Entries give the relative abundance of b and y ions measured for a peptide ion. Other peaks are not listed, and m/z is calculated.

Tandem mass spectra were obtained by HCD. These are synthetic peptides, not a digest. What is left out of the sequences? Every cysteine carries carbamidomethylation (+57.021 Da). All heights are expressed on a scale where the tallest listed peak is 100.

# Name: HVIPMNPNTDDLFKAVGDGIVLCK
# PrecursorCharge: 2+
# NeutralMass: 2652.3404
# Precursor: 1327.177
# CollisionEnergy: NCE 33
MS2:
m=1693.837 i=100 b15
m=519.296 i=79 y4
m=350.219 i=73 b3
m=307.143 i=71 y2
m=420.228 i=71 y3
m=237.135 i=71 b2
m=147.113 i=29 y1
END

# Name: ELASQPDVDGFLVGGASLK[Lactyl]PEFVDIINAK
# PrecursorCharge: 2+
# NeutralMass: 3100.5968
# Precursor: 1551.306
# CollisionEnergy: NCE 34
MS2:
m=1145.620 i=100 y10
m=332.193 i=28 y3
m=445.277 i=28 y4
m=558.361 i=25 y5
m=673.388 i=24 y6
m=1345.736 i=20 y11
m=1730.932 i=19 y16
m=243.134 i=17 b2
m=919.525 i=14 y8
m=314.171 i=12 b3
m=772.456 i=11 y7
m=1545.852 i=9 y13
m=218.150 i=8 y2
m=529.262 i=6 b5
m=1673.911 i=6 y15
m=1830.001 i=6 y17
m=147.113 i=5 y1
m=1458.820 i=4 y12
m=1159.527 i=4 b11
m=401.203 i=3 b4
m=840.410 i=3 b8
m=1616.889 i=3 y14
m=1272.611 i=3 b12
m=1272.629 i=3 b24²⁺
m=1048.567 i=3 y9
m=1943.085 i=2 y18
m=1012.458 i=2 b10
m=955.437 i=2 b9
m=741.341 i=1 b7
m=1371.679 i=1 b13
m=626.314 i=1 b6
m=1385.713 i=1 b26²⁺
END

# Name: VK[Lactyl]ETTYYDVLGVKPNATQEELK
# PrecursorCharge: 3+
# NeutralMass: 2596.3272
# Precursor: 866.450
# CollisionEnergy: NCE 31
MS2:
m=300.192 i=100 b2
m=1029.521 i=62 y9
m=429.234 i=58 b3
m=984.010 i=54 y17²⁺
m=1034.533 i=47 y18²⁺
m=1149.579 i=46 y20²⁺
m=1157.616 i=41 y10
m=147.113 i=29 y1
m=1085.057 i=28 y19²⁺
m=902.478 i=27 y16²⁺
m=260.197 i=27 y2
m=1313.706 i=25 y12
m=530.282 i=23 b4
m=763.433 i=21 y14²⁺
m=794.393 i=19 b6
m=833.440 i=18 b14²⁺
m=515.264 i=17 y9²⁺
m=657.357 i=16 y12²⁺
m=1426.790 i=15 y13
m=1249.637 i=14 y21²⁺
m=747.388 i=12 y6
m=1256.684 i=12 y11
m=579.312 i=9 y10²⁺
m=586.280 i=7 b9²⁺
m=1072.483 i=7 b8
m=389.239 i=7 y3
m=316.169 i=6 b5²⁺
m=646.341 i=5 y5
m=1040.533 i=4 b18²⁺
m=713.899 i=4 y13²⁺
m=957.456 i=4 b7
m=932.468 i=4 y8
m=1525.858 i=3 y14
m=1169.576 i=3 b20²⁺
m=820.946 i=2 y15²⁺
m=976.504 i=2 b17²⁺
m=518.282 i=2 y4
m=1803.949 i=2 y16
m=536.745 i=1 b8²⁺
m=1640.885 i=1 y15
END

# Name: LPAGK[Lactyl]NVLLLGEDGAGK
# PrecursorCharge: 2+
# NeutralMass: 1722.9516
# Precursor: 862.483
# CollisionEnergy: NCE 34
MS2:
m=211.144 i=100 b2
m=204.134 i=66 y2
m=282.181 i=62 b3
m=633.284 i=56 y7
m=147.113 i=52 y1
m=332.193 i=50 y4
m=746.368 i=31 y8
m=859.452 i=30 y9
m=447.220 i=28 y5
m=865.514 i=20 b8
m=972.536 i=19 y10
m=752.430 i=18 b7
m=539.319 i=15 b5
END

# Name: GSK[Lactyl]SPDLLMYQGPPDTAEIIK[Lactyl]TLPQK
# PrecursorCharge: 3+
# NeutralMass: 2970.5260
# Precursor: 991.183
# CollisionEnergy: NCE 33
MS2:
m=372.224 i=100 y3
m=811.954 i=44 y14²⁺
m=786.472 i=32 y6
m=899.556 i=27 y7
m=147.113 i=20 y1
m=586.356 i=20 y5
m=485.308 i=19 y4
m=1012.640 i=18 y8
m=1141.683 i=16 y9
m=1525.847 i=15 y13
m=870.457 i=13 b8
m=1679.921 i=13 y15
m=345.177 i=13 b3
m=432.209 i=11 b4
m=1212.720 i=11 y10
m=757.373 i=9 b7
m=1001.497 i=8 b9
m=840.464 i=7 y15²⁺
m=1292.619 i=7 b11
m=1622.900 i=7 y14
m=1313.767 i=7 y11
m=1349.641 i=7 b12
m=275.171 i=5 y2
m=173.092 i=4 b3²⁺
END

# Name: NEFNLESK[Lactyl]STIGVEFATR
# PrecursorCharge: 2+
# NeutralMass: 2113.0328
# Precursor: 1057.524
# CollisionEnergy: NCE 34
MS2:
m=1367.717 i=100 y12
m=779.405 i=79 y7
m=1080.568 i=76 y10
m=1496.759 i=67 y13
m=244.093 i=43 b2
m=1280.684 i=41 y11
m=391.161 i=35 b3
m=623.315 i=32 y5
m=175.119 i=31 y1
m=494.272 i=29 y4
m=993.536 i=29 y9
m=892.489 i=22 y8
m=1609.843 i=18 y14
m=618.288 i=18 b5
m=1723.886 i=15 y15
m=505.204 i=14 b4
m=347.204 i=12 y3
m=722.383 i=9 y6
END

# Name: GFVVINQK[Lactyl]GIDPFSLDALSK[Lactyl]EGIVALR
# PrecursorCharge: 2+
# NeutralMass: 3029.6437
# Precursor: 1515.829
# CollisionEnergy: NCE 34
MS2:
m=304.166 i=100 b3
m=1787.990 i=83 y16
m=1228.726 i=51 y11
m=628.414 i=42 y6
m=403.234 i=39 b4
m=1044.605 i=32 y9
m=205.097 i=30 b2
m=1343.753 i=28 y12
m=359.240 i=28 y3
m=458.309 i=21 y4
m=175.119 i=21 y1
m=1903.017 i=19 y17
m=757.457 i=18 y7
m=1543.869 i=15 y14
m=957.573 i=12 y8
m=288.203 i=10 y2
m=516.318 i=9 b5
m=1456.837 i=8 y13
m=758.420 i=6 b7
m=1157.689 i=6 y10
END

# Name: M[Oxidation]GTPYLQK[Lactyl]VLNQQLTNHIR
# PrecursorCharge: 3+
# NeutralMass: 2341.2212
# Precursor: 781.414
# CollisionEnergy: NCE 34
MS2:
m=753.437 i=100 y6
m=640.353 i=98 y5
m=881.495 i=69 y7
m=1123.597 i=63 y9
m=1009.554 i=53 y8
m=175.119 i=45 y1
m=539.305 i=28 y4
m=1106.555 i=24 b9
m=288.203 i=23 y2
m=425.262 i=21 y3
m=1236.681 i=13 y10
m=320.680 i=7 y5²⁺
m=377.222 i=7 y6²⁺
m=832.466 i=6 y13²⁺
m=562.302 i=6 y9²⁺
m=1219.639 i=5 b10
m=553.781 i=5 b9²⁺
END